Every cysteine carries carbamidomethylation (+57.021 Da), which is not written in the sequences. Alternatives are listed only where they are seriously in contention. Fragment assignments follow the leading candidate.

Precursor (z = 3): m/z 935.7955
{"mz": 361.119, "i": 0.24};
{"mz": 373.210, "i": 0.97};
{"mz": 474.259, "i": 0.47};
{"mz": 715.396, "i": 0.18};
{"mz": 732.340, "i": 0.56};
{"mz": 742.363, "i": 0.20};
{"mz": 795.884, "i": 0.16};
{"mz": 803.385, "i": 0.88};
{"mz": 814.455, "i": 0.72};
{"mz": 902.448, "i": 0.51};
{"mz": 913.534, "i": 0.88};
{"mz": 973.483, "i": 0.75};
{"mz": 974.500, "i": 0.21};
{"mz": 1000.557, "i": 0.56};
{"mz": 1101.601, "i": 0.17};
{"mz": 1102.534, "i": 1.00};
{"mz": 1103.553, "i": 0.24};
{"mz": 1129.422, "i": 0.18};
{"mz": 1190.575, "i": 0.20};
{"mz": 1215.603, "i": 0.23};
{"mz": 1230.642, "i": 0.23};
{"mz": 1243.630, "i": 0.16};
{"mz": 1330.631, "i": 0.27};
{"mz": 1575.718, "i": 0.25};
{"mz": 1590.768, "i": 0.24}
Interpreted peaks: 361.119 (internal GGMD), 373.210 (y3), 474.259 (y4), 715.396 (b7), 732.340 (y6), 795.884 (b16^2), 803.385 (y7), 814.455 (b8), 902.448 (y8), 913.534 (b9), 973.483 (y9), 1000.557 (b10), 1101.601 (b11), 1102.534 (y10), 1215.603 (y11), 1230.642 (b12), 1330.631 (y12), 1575.718 (y15), 1590.768 (b16)
Candidate peptides:
- SVGRPAFVVSTEGGMDIEAVAEETPEK (0.99)
Formula: C120H193N31O44S
Theoretical neutral mass: 2804.3538 Da
Intensity explained: 89%
Backbone bonds with an ion: 15 of 26
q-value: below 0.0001
Species: Brucella abortus
Measured neutral mass: 2804.365 Da

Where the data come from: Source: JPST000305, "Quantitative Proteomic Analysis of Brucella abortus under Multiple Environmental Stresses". The sample analysed here came from Brucella abortus. Sample conditions: strain: 104-M; material: cells. The enzyme used for digestion was trypsin. Data were collected on Q Exactive.